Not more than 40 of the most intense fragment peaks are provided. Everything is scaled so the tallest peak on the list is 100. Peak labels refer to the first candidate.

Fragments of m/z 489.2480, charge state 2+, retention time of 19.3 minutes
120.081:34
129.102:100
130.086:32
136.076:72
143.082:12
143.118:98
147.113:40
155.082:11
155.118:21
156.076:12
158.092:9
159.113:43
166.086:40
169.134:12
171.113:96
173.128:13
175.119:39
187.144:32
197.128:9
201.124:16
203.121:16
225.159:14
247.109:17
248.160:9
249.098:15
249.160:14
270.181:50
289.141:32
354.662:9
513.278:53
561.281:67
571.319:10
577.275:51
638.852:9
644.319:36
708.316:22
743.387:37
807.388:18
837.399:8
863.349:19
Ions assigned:
143.118,a2
171.113,b2
513.278,y5-64
577.275,y5
270.181,b3
175.119,y1
743.387,y7-64
644.319,y6-64
289.141,y5^2+
708.316,y6
807.388,y7
354.662,y6^2+
158.092,y1-17
Top candidate: AVVMPTM(ox)GR (70%) / AVVM(ox)PTMGR (25%)
Species: Mus musculus | Observed mass: 976.481 Da

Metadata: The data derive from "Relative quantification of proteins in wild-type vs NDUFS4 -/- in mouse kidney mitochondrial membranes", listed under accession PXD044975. The biological material was derived from Mus musculus. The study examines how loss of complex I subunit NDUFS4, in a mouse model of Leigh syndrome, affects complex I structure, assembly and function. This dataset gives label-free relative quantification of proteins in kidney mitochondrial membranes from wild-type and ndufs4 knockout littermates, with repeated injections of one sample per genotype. Experimental condition: material: kidney mitochondrial membranes; genotype: Ndufs4 knockout (-/-); health: Leigh syndrome model; time: age 4-5 weeks. Proteins were cut into peptides with trypsin. Recorded with HCD fragmentation (instrument: Q Exactive HF).